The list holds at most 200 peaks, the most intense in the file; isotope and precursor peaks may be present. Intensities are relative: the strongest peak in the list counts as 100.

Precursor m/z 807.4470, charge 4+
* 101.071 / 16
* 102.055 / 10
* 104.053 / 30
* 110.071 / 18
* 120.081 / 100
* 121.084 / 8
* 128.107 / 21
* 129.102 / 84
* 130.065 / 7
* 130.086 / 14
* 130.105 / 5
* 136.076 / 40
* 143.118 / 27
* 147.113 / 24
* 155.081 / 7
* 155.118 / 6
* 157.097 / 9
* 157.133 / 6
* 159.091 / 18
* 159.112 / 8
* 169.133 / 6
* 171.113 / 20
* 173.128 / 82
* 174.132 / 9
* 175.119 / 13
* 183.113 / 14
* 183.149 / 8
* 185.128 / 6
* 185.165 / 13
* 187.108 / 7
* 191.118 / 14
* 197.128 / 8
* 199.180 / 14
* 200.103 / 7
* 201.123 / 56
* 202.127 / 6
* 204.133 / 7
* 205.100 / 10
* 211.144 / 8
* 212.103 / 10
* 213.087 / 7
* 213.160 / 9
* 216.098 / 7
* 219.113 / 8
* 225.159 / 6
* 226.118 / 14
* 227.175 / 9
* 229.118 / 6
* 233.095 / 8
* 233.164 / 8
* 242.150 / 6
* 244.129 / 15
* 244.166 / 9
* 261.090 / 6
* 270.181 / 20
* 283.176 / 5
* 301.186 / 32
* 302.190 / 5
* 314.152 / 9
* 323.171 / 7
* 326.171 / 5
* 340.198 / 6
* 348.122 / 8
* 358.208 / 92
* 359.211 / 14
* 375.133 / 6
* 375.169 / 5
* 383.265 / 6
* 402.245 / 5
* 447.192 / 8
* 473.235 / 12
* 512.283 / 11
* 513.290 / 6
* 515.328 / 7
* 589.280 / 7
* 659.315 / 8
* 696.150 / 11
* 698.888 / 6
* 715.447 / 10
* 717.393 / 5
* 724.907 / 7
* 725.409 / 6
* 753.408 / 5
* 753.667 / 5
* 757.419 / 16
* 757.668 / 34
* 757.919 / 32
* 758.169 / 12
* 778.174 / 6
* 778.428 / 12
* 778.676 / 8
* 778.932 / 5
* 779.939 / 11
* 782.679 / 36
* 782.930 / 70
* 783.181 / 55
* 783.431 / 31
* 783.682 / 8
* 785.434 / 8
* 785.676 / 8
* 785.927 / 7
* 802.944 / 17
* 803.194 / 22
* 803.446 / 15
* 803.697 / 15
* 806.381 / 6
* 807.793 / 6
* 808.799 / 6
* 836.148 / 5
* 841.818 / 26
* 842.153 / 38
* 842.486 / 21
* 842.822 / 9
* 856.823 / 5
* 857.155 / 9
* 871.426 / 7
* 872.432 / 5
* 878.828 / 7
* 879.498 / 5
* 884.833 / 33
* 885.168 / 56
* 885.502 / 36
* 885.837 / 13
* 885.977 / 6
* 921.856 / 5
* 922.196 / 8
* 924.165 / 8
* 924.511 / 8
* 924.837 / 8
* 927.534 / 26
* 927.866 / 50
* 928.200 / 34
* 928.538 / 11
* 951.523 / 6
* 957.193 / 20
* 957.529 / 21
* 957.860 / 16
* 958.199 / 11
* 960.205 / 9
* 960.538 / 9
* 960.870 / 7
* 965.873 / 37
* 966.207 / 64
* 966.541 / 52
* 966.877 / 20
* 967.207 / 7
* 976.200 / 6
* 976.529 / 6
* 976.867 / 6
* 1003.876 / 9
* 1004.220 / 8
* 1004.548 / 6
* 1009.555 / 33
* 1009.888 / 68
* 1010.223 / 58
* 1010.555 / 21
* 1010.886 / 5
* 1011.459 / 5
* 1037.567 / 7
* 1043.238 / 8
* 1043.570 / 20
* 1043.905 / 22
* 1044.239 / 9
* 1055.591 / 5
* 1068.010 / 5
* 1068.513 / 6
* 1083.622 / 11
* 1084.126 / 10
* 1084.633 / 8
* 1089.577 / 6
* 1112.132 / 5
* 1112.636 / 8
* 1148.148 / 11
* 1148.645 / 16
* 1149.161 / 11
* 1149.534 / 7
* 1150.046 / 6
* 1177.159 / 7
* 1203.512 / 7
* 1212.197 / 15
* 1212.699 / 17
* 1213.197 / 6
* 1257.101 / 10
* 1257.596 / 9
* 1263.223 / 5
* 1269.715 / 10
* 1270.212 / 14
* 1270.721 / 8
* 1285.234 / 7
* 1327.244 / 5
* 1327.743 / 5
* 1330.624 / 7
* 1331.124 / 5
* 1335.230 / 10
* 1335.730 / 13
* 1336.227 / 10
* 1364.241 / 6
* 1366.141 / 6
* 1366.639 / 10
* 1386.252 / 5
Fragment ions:
- 147.113: y1 +K
- 204.133: y2 +G
- 301.186: y3 +P
- 358.208: y4 +G
- 473.235: y5 +D
- 659.315: y6 +W
- 1089.577: y10
- 779.939: y14^2
- 885.977: y16^2 +PD
- 841.818: y23^3
- 884.833: y24^3 +E
- 927.534: y25^3 +K
- 965.873: y26^3 +D
- 1009.555: y27^3 +M
- 757.419: y27^4
- 1043.238: y28^3 +T
- 782.679: y28^4
- 201.123: b2 +VT
- 447.192: b4 +MD
- 856.823: b23^3
- 957.193: b25^3 +WD
- 976.200: b26^3 +G
- 129.102: y1-H2O
- 130.086: y1-NH3
- 187.108: y2-NH3
- 283.176: y3-H2O
- 340.198: y4-H2O
- 183.113: b2-H2O
- 314.152: b3-H2O
- 173.128: a2
- 802.944: parent-H2O^4
- 803.194: parent-NH3^4
- 212.103: GPG internal
- 348.122: TMD internal
- 375.169: MDK internal
- 102.055: immonium E
- 104.053: immonium M
- 120.081: immonium F
- 159.091: immonium W
- 121.084: immonium F 13C
- 130.105: y1-H2O 13C
- 174.132: a2 13C
- 202.127: b2 13C
- 302.190: y3 13C
- 359.211: y4 13C
- 757.668: y27^4 13C
- 757.919: y27^4 13C2
- 758.169: y27^4 13C3
- 782.930: y28^4 13C
- 783.181: y28^4 13C2
- 783.431: y28^4 13C3
- 803.446: parent-NH3^4 13C
- 803.697: parent-NH3^4 13C2
- 842.153: y23^3 13C
- 842.486: y23^3 13C2
- 842.822: y23^3 13C3
- 857.155: b23^3 13C
- 885.168: y24^3 13C
- 885.502: y24^3 13C2
- 885.837: y24^3 13C3
- 927.866: y25^3 13C
- 928.200: y25^3 13C2
- 928.538: y25^3 13C3
- 957.529: b25^3 13C
- 957.860: b25^3 13C2
- 958.199: b25^3 13C3
- 966.207: y26^3 13C
- 966.541: y26^3 13C2
- 966.877: y26^3 13C3
- 976.529: b26^3 13C
- 976.867: b26^3 13C2
- 1009.888: y27^3 13C
- 1010.223: y27^3 13C2
- 1010.555: y27^3 13C3
- 1043.570: y28^3 13C
- 1043.905: y28^3 13C2
- 1044.239: y28^3 13C3
Suggested sequence: VTMDKEGLLLLSRPDRVTIGLLFWDGPGK
Chance of being right: 0.99
Chemical formula: C147H240N38O41S
Backbone bonds with an ion: 15 of 28
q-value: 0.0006
Taxon: Bos taurus

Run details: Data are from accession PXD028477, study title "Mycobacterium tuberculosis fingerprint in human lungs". Organisms in this study: Homo sapiens and Mycobacterium tuberculosis H37Rv. The peptides result from digestion with trypsin. The experiment used Q Exactive HF-X as its mass spectrometer.